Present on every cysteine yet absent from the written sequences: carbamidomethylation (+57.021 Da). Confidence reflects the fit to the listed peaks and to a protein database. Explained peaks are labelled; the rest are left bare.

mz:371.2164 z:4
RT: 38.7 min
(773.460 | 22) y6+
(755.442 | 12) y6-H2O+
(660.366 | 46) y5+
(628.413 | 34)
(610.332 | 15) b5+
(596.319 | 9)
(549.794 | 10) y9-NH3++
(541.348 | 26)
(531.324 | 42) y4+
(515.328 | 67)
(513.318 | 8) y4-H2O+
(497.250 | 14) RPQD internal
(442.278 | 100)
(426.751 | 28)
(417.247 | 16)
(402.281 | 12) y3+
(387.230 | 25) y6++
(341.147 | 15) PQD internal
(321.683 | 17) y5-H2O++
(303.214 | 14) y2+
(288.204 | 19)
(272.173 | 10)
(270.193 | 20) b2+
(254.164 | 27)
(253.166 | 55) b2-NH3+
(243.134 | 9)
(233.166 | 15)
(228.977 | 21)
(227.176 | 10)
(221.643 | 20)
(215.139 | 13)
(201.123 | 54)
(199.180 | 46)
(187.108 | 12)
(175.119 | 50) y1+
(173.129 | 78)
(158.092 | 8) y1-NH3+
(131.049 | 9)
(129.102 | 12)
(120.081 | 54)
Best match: IRPQDVLEEVKR (near certain, 99%)
Modifications: none; Error: +0.2 ppm; Matched intensity: 36%; Bond coverage: 8 of 11; Order not shown by the fragments: I1-R2, P3-D5

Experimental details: The sample: organism: Metallosphaera javensis; material: whole cells; treatment: none (host monoculture). enzyme=trypsin. MS/MS on Orbitrap Exploris 480, fragmentation by HCD.